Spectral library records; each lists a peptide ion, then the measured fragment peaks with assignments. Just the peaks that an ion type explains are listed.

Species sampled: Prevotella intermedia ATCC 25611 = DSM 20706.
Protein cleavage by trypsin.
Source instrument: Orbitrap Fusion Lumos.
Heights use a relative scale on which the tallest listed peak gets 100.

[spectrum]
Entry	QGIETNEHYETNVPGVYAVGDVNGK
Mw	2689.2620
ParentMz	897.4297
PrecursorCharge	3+
m/z,rel_int,Ion
110.07,11,Imm-H
129.10,11,y_1-H2O
136.08,17,Imm-Y
147.11,6,y_1
155.08,42,int(PG)
168.08,9,b_2-H2O
169.06,5,b_2-NH3
186.09,17,b_2
186.12,6,y_2-H2O
204.13,16,y_2
207.11,5,int(YA-CO)
216.10,12,int(TN)
235.11,8,int(YA)
254.15,64,int(VPG)
272.12,9,int(VGD)
282.14,14,b_3-NH3
299.17,20,b_3
301.13,5,int(HY)
301.15,12,y_3-NH3
318.18,34,y_3
334.18,5,int(VYA)
343.16,7,int(AVGD)
391.20,6,int(GVYA)
400.22,8,y_4-NH3
410.20,6,b_4-H2O
411.19,7,b_4-NH3
417.21,17,int(PGVY)
417.25,24,y_4
446.20,11,b_8-H2O^2+
488.25,30,int(PGVYA)
532.27,10,y_5
572.27,9,y_6-NH3
587.32,13,int(PGVYAV)
588.31,23,y_12^2+
589.29,65,y_6
592.25,16,b_10-H2O^2+
642.78,13,b_11-H2O^2+
671.34,7,y_7-NH3
688.36,47,y_7
699.80,29,b_12-H2O^2+
708.80,12,b_12^2+
742.37,6,y_8-NH3
749.33,8,b_13-H2O^2+
749.83,13,b_13-NH3^2+
754.34,10,b_7-H2O
755.33,9,b_7-NH3
759.39,43,y_8
891.39,14,b_8-H2O
892.38,21,b_8-NH3
905.44,5,y_9-NH3
909.40,7,b_8
922.46,51,y_9
1021.53,8,y_10
1055.44,15,b_9-NH3
1072.46,5,b_9
1078.55,24,y_11
1158.58,11,y_12-NH3
1175.60,100,y_12
1184.48,21,b_10-NH3
1201.51,5,b_10
1285.53,11,b_11-NH3
1398.59,8,b_12-H2O
1399.57,35,b_12-NH3
1416.60,7,b_12
1497.66,6,b_13-H2O
1498.65,22,b_13-NH3
1515.66,10,b_13
Match probability: 99%

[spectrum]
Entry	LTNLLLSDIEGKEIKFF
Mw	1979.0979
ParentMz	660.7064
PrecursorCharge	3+
m/z,rel_int,Ion
120.08,74,Imm-F
166.09,14,y_1
183.11,12,int(LS-H2O)
187.14,92,a_2
197.13,33,b_2-H2O
199.18,69,int(LL-CO)
200.14,66,int(NL-CO)
201.12,14,int(LS)
215.14,69,b_2
216.10,48,int(TN)
227.18,45,int(LL)
228.13,65,int(NL)
229.12,17,int(DI)
242.19,12,int(IK)
243.13,14,int(IE)
298.14,12,int(LSD-H2O)
311.17,71,b_3-H2O
313.15,83,y_2
314.21,9,int(LLS)
316.15,33,int(LSD)
329.18,100,b_3
341.22,62,int(NLL)
414.27,28,a_4
428.25,18,int(IEGK)
429.24,22,int(LLSD)
441.25,43,y_3
442.27,48,b_4
445.19,10,int(SDIE)
454.30,10,int(NLLL)
554.33,12,y_4
555.35,16,b_5
555.81,12,y_9^2+
613.33,13,y_10^2+
656.84,55,y_11^2+
683.38,10,y_5
713.39,39,y_12^2+
713.89,44,b_13^2+
760.92,9,y_13-H2O^2+
769.93,49,y_13^2+
770.43,56,b_14^2+
826.47,17,y_14^2+
826.97,18,y_14^2+ 13C
868.49,47,y_7
997.54,43,y_8
1110.62,19,y_9
1225.65,19,y_10
1312.68,62,y_11
1425.76,41,y_12
1538.86,9,y_13
Match probability: 99%

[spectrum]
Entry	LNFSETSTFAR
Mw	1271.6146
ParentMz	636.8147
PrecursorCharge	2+
m/z,rel_int,Ion
102.05,7,Imm-E
120.08,62,Imm-F
158.09,11,y_1-NH3
175.12,40,y_1
200.14,17,a_2
207.11,9,int(FS-CO)
211.11,22,b_2-NH3
217.08,6,int(SE)
228.13,79,b_2
234.12,20,int(NF-CO)
235.11,10,int(FS)
246.16,8,y_2
262.12,5,int(NF)
358.18,7,b_3-NH3
375.20,5,b_3
376.20,6,y_3-NH3
445.21,5,b_4-NH3
494.27,12,y_4
581.31,20,y_5
682.35,60,y_6
793.39,11,y_7-H2O
811.40,54,y_7
880.41,10,b_8
898.43,100,y_8
1027.48,8,b_9
1045.50,82,y_9
1159.53,16,y_10
Match probability: 99%

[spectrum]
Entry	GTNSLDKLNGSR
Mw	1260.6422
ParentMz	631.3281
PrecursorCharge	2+
m/z,rel_int,Ion
87.05,19,Imm-N
131.08,14,a_2
159.08,14,b_2
175.12,35,y_1
202.08,32,int(NS)
228.13,18,int(LN)
255.11,15,b_3-H2O
319.17,24,y_3
360.15,31,b_4
433.22,46,y_4
495.28,39,y_9^2+
546.30,69,y_5
602.82,27,y_11^2+
622.32,49,prec-H2O^2+
622.82,60,prec-NH3^2+
674.40,55,y_6
789.42,100,y_7
902.51,39,y_8
989.54,50,y_9
1103.57,29,y_10
Match probability: 99%

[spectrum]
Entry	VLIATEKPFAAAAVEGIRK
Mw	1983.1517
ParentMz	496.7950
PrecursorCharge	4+
m/z,rel_int,Ion
120.08,6,Imm-F
129.10,44,y_1-H2O
143.08,5,int(AA)
143.12,5,int(AV-CO)
147.11,7,y_1
157.13,18,int(IA-CO)
171.11,4,int(AV)
185.13,18,int(IA)
185.16,100,a_2
199.18,20,int(LI-CO)
213.16,54,b_2
217.13,6,int(PF-CO)
227.17,6,int(LI)
231.10,3,int(TE)
240.13,12,int(EK-H2O)
245.13,4,int(PF)
258.14,6,int(EK)
292.68,8,y_5-H2O^2+
301.68,5,y_5^2+
303.21,4,y_2
316.17,8,int(PFA)
326.24,3,b_3
351.22,12,y_6^2+
386.74,10,y_7^2+
387.20,7,int(PFAA)
422.26,8,y_8^2+
456.25,8,int(EGIR)
457.77,5,y_9^2+
458.24,6,int(PFAAA)
473.32,50,y_4
529.27,4,int(PFAAAA)
529.97,8,y_15^3+
553.65,11,y_16^3+
553.98,13,y_16^3+ 13C
566.83,4,y_11^2+
567.33,4,y_11^2+ 13C
584.35,6,y_5-H2O
591.34,7,y_17^3+
591.67,9,y_17^3+ 13C
602.36,82,y_5
615.35,32,y_12^2+
679.40,15,y_13^2+
701.43,49,y_6
743.92,5,y_14^2+
772.47,42,y_7
794.44,17,y_15^2+
820.96,5,y_16-H2O^2+
821.46,6,y_16-H2O^2+ 13C
829.96,25,y_16^2+
843.50,25,y_8
914.54,14,y_9
985.58,13,y_10
1132.64,4,y_11
1229.69,37,y_12
Match probability: 99%

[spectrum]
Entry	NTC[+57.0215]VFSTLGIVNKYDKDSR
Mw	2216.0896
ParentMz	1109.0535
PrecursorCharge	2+
m/z,rel_int,Ion
120.08,3,Imm-F
133.04,37,Imm-C(cam)
175.12,9,y_1
188.10,8,a_2
198.09,4,b_2-H2O
216.10,21,b_2
232.11,15,int(C[+57.0215]V-CO)
260.11,15,int(C[+57.0215]V)
262.09,5,int(TC[+57.0215])
262.15,100,y_2
358.12,18,b_3-H2O
359.10,5,b_3-NH3
361.15,6,int(TC[+57.0215]V)
376.13,52,b_3
377.18,10,y_3
407.17,7,int(C[+57.0215]VF)
447.20,8,a_4
457.19,4,b_4-H2O
458.17,6,b_4-NH3
475.20,29,b_4
505.27,56,y_4
508.22,2,int(TC[+57.0215]VF)
594.27,3,a_5
603.27,2,y_5-NH3
604.25,3,b_5-H2O
605.24,5,b_5-NH3
620.30,19,y_5
622.27,10,b_5
647.84,4,y_11^2+
691.29,3,b_6-H2O
704.38,4,y_12^2+
783.36,20,y_6
792.33,5,b_7-H2O
798.42,6,y_14^2+
871.96,12,y_15^2+
905.42,3,b_8-H2O
911.46,14,y_7
921.49,3,y_16^2+
921.99,4,y_16^2+ 13C
962.44,4,b_9-H2O
980.45,3,b_9
1001.51,5,y_17^2+
1002.01,9,y_17^2+ 13C
1008.48,7,y_8-NH3
1025.50,37,y_8
1076.50,3,b_10-NH3
1093.54,3,b_10
1100.04,7,prec-H2O^2+
1100.54,20,prec-NH3^2+
1106.56,3,y_9-H2O
1124.57,52,y_9
1237.65,19,y_10
1276.66,3,y_11-H2O
1277.65,11,y_11-NH3
1294.67,96,y_11
1390.74,5,y_12-NH3
1407.76,42,y_12
1491.79,4,y_13-NH3
1508.81,36,y_13
1577.82,4,y_14-H2O
1578.81,6,y_14-NH3
1595.84,57,y_14
1712.82,5,b_15
1724.90,5,y_15-H2O
1725.88,7,y_15-NH3
1742.90,55,y_15
1841.97,9,y_16
1955.95,6,b_17
Match probability: 99%